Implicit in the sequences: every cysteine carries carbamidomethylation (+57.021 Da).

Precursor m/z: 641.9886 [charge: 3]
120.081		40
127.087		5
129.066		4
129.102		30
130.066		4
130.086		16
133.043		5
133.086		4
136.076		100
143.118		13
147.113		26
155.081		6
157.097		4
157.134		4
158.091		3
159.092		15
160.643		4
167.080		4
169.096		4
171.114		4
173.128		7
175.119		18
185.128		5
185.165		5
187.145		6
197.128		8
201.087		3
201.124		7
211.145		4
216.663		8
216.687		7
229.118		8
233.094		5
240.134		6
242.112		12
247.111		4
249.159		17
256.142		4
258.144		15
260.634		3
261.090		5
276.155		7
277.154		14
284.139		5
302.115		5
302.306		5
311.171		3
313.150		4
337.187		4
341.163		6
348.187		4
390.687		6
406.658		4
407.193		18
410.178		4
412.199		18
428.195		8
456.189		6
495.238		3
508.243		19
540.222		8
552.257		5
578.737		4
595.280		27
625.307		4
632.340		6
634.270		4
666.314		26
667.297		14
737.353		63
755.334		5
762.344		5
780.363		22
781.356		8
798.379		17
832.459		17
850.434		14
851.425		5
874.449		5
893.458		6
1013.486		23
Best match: IDGPWQTIYLAASTMEK
Confidence in the match: 0.99
PTMs: none
Molecular formula: C87H134N20O27S
Theoretical neutral mass: 1922.9448 Da
Error: -0.4 ppm
From protein: Probasin (Pbsn, O08976)
Protein positions: 26-42
Neutral mass: 1922.944 Da
What each peak is: imm. Y = 136.076, y(7) = 737.353, y(1)-H2O = 129.102, y(5) = 595.280, y(6) = 666.314, y(1) = 147.113, y(9) = 1013.486, b(7)-H2O = 780.363, y(4) = 508.243, int PWQ = 412.199, y(3) = 407.193, b(7) = 798.379, int IY-CO = 249.159, y(1)-NH3 = 130.086, imm. W = 159.092, a(3) = 258.144, int IY = 277.154, y(8) = 850.434, b(2) = 229.118, b(7)-NH3 = 781.356, a(2) = 201.124, y(2) = 276.155, int GP = 155.081, b(8)-H2O = 893.458, int DGPW = 456.189, int GPW = 341.163, int LA = 185.128, int PW = 284.139, int TM = 233.094, int ME = 261.090, int GP-CO = 127.087, int LA-CO = 157.134, int PW-CO = 256.142, y(2)-NH3++ = 130.066

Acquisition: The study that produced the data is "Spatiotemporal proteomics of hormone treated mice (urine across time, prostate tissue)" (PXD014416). The biological source of the sample is Mus musculus. The digesting enzyme was trypsin. Data were collected with HCD fragmentation on Q Exactive.